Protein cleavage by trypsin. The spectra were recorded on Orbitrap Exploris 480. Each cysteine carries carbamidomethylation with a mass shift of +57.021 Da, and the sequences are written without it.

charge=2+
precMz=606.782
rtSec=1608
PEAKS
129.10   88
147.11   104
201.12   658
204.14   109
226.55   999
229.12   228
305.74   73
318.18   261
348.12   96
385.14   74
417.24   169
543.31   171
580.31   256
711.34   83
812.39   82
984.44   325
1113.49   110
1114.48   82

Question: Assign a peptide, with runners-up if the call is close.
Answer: VEGDTMYVNGK (99%)

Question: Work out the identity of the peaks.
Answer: 129.10 y1-H2O+; 147.11 y1+; 201.12 a2+; 204.14 y2+; 229.12 b2+; 318.18 y3+; 348.12 internal DTM; 417.24 y4+; 580.31 y5+; 711.34 y6+; 812.39 y7+; 984.44 y9+; 1113.49 y10+

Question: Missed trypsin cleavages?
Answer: Missed sites: 0.